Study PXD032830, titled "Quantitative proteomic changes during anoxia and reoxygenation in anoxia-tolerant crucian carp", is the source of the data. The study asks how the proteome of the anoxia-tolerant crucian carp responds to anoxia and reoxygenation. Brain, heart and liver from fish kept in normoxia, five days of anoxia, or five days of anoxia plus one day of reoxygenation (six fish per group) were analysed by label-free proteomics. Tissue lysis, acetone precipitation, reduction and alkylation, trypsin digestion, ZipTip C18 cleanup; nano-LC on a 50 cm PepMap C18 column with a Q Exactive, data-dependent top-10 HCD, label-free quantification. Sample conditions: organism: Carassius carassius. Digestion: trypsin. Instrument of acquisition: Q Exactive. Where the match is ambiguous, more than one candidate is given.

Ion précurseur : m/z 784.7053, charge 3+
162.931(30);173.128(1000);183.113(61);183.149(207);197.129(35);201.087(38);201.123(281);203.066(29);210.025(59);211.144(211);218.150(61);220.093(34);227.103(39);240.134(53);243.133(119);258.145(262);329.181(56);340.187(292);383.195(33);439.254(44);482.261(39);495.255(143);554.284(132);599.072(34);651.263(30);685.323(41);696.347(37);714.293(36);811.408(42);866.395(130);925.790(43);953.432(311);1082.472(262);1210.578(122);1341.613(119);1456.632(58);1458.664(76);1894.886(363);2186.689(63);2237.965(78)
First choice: SLGAEPLEVDMKESGEGQGGYAK [0.99]
PTMs: none; Calculated monoisotopic mass: 2351.0951 Da; Precursor mass error: -0.4 ppm; Bonds covered: 12 of 22; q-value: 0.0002; Measured neutral mass: 2351.094 Da
Annotation:
173.13 a2
183.11 b2-H2O
183.15 int PL-CO
201.09 int AE
201.12 b2
211.14 int PL
218.15 y2
227.10 int EP
240.13 b3-H2O
243.13 int LE
258.15 b3
329.18 b4
340.19 int EPL
439.25 int PLEV
495.26 y5
554.28 int PLEVD
685.32 int PLEVDM
866.40 y9
953.43 y10
1082.47 y11
1210.58 y12
1341.61 y13
1456.63 y14
1894.89 y18